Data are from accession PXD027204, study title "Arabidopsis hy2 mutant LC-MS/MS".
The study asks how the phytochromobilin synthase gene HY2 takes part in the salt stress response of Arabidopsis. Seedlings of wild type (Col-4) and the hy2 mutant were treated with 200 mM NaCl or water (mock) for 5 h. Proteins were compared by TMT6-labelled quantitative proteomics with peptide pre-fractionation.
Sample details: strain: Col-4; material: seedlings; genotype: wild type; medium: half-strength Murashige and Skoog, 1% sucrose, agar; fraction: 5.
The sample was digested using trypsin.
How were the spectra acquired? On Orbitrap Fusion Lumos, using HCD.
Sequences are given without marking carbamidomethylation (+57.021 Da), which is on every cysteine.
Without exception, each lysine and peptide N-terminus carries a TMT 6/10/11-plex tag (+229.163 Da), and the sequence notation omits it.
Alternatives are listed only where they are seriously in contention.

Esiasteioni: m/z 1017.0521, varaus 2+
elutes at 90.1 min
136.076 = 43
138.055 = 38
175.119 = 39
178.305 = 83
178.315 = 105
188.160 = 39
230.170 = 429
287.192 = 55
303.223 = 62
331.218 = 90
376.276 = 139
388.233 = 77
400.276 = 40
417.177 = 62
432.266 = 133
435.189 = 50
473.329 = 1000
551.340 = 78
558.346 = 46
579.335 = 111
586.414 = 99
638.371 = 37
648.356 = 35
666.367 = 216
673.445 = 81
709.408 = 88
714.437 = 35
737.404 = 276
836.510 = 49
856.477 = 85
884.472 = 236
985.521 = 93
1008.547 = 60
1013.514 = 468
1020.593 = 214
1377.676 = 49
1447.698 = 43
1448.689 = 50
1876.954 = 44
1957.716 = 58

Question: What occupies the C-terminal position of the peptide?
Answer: Lysine, i.e. K.

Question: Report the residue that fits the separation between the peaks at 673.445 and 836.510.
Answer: Between the peaks lies a gap of 163.065, matching tyrosine (Y), for which the residue mass is 163.063.

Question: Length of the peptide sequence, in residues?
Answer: 14 residues long.

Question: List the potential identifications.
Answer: TTFSAFEPSYSLPK
Confidence in the match: confident, 99%

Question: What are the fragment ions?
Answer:
473.329  y2+
1013.514  b7+
230.170  tag ion
737.404  b5+
884.472  b6+
666.367  b4+
1020.593  y7+
376.276  y1+
432.266  b2+
579.335  b3+
586.414  y3+
985.521  a7+
331.218  b1+
709.408  a5+
856.477  a6+
673.445  y4+
551.340  a3+
303.223  a1+
1008.547  prec-NH3++
435.189  SAFE internal
1448.689  b11+ isotope
836.510  y5+
136.076  immonium Y
1447.698  b11+
638.371  a4+
648.356  b4-H2O+
Likely also present: GLASVGLTSLQSGMDNVR (2+, m/z 1017.55): y1+ 175.119, y3+ 388.233, b2+ 400.276, b4+ 558.346, b6+ 714.437, y13+ 1377.676